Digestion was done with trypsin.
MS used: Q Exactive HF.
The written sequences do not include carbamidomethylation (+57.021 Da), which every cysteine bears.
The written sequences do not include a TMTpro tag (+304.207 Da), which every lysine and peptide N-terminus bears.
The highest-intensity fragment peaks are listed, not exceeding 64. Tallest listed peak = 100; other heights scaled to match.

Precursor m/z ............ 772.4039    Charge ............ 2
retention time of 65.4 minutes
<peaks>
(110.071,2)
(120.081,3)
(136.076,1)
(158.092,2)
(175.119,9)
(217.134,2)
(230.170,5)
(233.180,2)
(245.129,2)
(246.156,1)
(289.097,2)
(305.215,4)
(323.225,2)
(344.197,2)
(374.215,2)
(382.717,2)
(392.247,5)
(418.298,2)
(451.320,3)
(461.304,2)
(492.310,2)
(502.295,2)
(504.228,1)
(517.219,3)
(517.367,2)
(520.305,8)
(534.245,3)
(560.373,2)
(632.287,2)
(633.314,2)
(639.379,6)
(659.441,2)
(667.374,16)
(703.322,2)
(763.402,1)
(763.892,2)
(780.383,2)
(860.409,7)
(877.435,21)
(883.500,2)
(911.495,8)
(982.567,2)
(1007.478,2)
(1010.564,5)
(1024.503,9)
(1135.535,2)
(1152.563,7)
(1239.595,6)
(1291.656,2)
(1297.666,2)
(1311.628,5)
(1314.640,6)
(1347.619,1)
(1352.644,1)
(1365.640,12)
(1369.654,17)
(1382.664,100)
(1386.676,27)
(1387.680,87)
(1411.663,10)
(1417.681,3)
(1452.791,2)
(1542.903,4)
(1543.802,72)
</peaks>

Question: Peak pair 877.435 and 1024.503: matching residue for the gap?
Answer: The gap amounts to 147.068; the matching residue is phenylalanine (F) at residue mass 147.068.

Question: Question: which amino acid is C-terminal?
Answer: That is arginine (R).

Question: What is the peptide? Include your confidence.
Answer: SQFPFVCQAR
Assignment confidence: 99%
Alternatives: none in contention

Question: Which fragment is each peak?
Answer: immonium F = 120.08; y1-NH3 = 158.09; y1 = 175.12; y2 = 246.16; tag ion = 305.22; int(PFV) = 344.20; y3 = 374.22; b1 = 392.25; a2 = 492.31; b2-H2O = 502.30; int(PFVC) = 504.23; y4-NH3 = 517.22; b2 = 520.31; y4 = 534.25; int(PFVCQ) = 632.29; y5 = 633.31; a3 = 639.38; b3 = 667.37; int(PFVCQA) = 703.32; prec-H2O^2 = 763.40; prec-NH3^2 = 763.89; y6 = 780.38; y7-NH3 = 860.41; y7 = 877.44; a5 = 883.50; b5 = 911.50; a6 = 982.57; y8-NH3 = 1007.48; b6 = 1010.56; y8 = 1024.50; y9-NH3 = 1135.54; y9 = 1152.56; prec = 1543.80

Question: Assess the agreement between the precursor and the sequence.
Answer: Calculation gives m/z 772.4042, hence an error of -0.3 ppm.

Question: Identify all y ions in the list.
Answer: y1, y2, y3, y4, y5, y6, y7, y8 and y9.

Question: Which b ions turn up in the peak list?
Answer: b1, b2, b3, b5 and b6.

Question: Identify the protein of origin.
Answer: Gamma-aminobutyric acid type B receptor subunit 1 (Gabbr1, Q9Z0U4), residues 656 to 665.